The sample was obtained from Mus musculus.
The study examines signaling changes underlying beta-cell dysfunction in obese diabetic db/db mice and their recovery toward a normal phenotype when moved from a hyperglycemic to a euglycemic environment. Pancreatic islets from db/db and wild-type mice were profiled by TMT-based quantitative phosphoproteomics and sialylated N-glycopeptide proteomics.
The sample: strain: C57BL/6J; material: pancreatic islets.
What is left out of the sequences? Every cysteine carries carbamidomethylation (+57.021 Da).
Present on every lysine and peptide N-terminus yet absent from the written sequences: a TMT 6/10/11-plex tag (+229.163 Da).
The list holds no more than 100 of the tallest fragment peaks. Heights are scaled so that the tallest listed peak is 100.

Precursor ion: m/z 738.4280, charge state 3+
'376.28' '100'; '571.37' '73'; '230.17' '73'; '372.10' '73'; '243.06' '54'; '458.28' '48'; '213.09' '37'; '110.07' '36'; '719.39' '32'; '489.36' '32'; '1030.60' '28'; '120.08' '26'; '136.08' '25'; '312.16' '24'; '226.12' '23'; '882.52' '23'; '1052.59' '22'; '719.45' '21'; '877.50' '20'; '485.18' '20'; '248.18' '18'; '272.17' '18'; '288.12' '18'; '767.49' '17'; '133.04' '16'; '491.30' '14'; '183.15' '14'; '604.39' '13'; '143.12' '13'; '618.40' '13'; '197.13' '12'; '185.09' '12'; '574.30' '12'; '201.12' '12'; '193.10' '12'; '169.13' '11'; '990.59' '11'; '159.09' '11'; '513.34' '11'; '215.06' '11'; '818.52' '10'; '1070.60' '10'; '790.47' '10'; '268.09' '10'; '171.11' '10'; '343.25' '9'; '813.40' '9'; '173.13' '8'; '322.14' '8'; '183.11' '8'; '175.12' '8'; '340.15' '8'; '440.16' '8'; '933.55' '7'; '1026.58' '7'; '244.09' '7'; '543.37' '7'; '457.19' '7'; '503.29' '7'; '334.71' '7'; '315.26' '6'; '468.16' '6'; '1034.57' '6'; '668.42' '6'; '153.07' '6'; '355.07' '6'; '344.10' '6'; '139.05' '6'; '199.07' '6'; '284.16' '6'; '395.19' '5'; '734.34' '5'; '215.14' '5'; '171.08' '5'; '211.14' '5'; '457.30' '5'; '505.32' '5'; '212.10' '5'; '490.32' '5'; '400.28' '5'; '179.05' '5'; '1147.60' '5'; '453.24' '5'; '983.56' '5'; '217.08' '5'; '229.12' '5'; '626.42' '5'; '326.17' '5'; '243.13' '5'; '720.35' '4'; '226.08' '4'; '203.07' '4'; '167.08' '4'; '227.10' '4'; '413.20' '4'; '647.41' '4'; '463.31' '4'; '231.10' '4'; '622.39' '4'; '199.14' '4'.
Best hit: LDLPVN[Deamidated]TSIPN[Deamidated]VTEIK
How sure: almost certain, 99%
Chemical formula: C94[13C]8H171N19[15N]2O32
Calculated monoisotopic mass: 2212.2608 Da
Backbone bonds with an ion: 15 of 15
From protein: Integrin alpha-1 (Itga1, Q3V3R4)
Location: 95-110
Peak assignments:
* 230.17 = tag ion
* 312.16 = int. PVN[Deamidated]
* 315.26 = a1
* 326.17 = int. DLP
* 343.25 = b1
* 376.28 = y1
* 413.20 = int. PVN[Deamidated]T
* 458.28 = b2
* 489.36 = y2
* 543.37 = a3
* 571.37 = b3
* 618.40 = y3
* 668.42 = b4
* 719.45 = y4
* 767.49 = b5
* 818.52 = y5
* 882.52 = b6
* 933.55 = y6
* 983.56 = b7
* 1030.60 = y7
* 1052.59 = b8-H2O
* 1070.60 = b8